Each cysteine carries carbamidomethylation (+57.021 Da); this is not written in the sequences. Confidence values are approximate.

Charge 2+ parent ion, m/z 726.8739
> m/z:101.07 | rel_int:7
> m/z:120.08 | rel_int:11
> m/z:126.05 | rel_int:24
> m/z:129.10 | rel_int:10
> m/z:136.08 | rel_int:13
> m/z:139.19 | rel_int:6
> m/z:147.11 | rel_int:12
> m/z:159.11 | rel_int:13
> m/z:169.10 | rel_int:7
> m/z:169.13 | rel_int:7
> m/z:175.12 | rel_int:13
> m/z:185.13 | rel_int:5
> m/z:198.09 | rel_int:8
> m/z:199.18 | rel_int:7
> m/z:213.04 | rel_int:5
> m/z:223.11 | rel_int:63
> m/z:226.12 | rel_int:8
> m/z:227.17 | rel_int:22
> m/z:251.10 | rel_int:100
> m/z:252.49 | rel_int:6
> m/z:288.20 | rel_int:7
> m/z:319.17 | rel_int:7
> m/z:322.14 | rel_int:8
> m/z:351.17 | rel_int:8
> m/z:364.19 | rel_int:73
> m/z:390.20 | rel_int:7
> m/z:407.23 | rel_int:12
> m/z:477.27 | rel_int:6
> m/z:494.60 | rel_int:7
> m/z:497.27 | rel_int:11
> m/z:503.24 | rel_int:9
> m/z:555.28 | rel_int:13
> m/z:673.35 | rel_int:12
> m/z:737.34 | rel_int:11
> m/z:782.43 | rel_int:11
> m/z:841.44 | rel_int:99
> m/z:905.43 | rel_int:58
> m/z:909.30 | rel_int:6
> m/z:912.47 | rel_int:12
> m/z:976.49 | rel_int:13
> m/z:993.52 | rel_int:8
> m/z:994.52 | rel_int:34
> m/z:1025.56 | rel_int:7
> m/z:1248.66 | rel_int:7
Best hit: SYILAPAGLTDGM[Oxidation]K [0.99]
Modified residues: oxidation on M13 | Elemental formula: C64H105N15O21S | Precursor error: +0.2 ppm | Share of listed intensity explained: 70% | Bonds covered: 7 of 13 | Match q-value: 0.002 | Measured neutral mass: 1451.733 Da
Matched peaks: 129.10 = y(1)-H2O+ | 136.08 = imm. Y | 147.11 = y(1)+ | 169.10 = int AP | 185.13 = int LA | 199.18 = int IL-CO | 223.11 = a(2)+ | 226.12 = int PAG | 227.17 = int IL | 251.10 = b(2)+ | 351.17 = y(3)+ | 364.19 = b(3)+ | 477.27 = b(4)+ | 503.24 = y(5)-CH4SO+ | 673.35 = y(7)-CH4SO+ | 737.34 = y(7)+ | 841.44 = y(9)-CH4SO+ | 905.43 = y(9)+ | 912.47 = y(10)-CH4SO+ | 976.49 = y(10)+ | 1025.56 = y(11)-CH4SO+

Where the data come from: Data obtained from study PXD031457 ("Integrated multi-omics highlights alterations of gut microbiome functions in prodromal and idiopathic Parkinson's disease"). Fecal proteins reduced (DTT), alkylated (iodoacetamide), SP3 bead clean-up, trypsin digestion, two peptide elution fractions; nanoLC on Acclaim PepMap C18 coupled via TriVersa NanoMate to Q Exactive HF, full MS 350-1550 m/z at 120,000 resolution, label-free. Enzyme: trypsin. Instrument for these spectra: Q Exactive HF.